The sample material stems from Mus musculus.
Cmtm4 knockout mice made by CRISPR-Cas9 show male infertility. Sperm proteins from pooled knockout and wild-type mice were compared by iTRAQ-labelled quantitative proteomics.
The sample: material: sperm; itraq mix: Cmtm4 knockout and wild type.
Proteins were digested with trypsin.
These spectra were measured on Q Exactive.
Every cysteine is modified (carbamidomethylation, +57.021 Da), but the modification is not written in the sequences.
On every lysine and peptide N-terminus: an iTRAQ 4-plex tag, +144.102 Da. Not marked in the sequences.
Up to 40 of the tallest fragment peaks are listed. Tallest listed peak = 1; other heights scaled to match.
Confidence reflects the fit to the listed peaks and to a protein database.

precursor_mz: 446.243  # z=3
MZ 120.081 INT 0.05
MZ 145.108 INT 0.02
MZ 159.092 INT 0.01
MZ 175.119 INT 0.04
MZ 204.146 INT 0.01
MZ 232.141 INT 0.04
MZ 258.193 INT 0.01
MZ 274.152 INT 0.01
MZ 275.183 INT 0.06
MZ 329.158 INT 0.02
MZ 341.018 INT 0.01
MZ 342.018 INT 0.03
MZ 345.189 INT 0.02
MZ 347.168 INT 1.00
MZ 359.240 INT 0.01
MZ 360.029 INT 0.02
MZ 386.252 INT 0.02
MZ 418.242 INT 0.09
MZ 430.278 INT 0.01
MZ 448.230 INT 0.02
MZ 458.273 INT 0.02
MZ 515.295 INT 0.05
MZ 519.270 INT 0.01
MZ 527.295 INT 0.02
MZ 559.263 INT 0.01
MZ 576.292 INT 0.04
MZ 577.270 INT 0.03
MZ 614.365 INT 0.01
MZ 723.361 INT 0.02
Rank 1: LQEVFGCAIR (confident, 99%)
Theoretical neutral mass: 1335.7091 Da | Matched intensity: 17% | Bond coverage: 8 of 9 | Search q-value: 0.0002 | From protein: Arginine--tRNA ligase, cytoplasmic (Rars1, Q9D0I9) | Taxon: Mus musculus
Assigned peaks:
- y1, 175.119
- y3, 359.240
- y4, 519.270
- y5, 576.292
- y6, 723.361
- b1, 258.193
- b2, 386.252
- b3, 515.295
- b4, 614.365
- y5-NH3, 559.263
- Imm-F, 120.081
- whole tag, 145.108